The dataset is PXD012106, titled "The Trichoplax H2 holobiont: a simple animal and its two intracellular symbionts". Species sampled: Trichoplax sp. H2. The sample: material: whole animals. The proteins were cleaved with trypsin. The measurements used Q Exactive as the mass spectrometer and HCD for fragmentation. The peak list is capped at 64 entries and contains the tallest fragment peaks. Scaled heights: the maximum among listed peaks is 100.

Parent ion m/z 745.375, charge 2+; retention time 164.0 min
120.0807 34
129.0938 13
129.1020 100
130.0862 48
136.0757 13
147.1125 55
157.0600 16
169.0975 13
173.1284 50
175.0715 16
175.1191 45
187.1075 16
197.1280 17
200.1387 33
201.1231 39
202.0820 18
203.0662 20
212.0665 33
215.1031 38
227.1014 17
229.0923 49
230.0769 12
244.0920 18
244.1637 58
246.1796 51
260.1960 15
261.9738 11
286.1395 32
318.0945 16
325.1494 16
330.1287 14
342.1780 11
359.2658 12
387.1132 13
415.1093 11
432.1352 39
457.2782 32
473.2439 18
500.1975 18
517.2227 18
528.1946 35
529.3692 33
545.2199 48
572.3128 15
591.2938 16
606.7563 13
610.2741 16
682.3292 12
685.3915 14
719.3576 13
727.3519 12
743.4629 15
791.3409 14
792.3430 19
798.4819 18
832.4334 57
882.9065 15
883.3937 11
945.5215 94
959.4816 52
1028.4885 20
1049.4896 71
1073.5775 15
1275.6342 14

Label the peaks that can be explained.
y1 +K: 147.11
y2 +V: 246.18
y5 +DTE: 591.29
y6 +Q: 719.36
y7 +I: 832.43
y8 +I: 945.52
b2 +SD: 203.07
b3 +D: 318.09
b4 +N: 432.14
b5 +I: 545.22
y1-H2O: 129.10
y1-NH3: 130.09
b4-NH3: 415.11
b5-NH3: 528.19
a2: 175.07
a5: 517.22

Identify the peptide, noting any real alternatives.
{"SDDNIIIQDTEVK": "99%"}

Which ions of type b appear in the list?
b2, b3, b4 and b5.

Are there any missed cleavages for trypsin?
None present.

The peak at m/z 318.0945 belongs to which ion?
Peak at m/z 318.0945, assigned b3: the first 3 residues (SDD), charge 1+.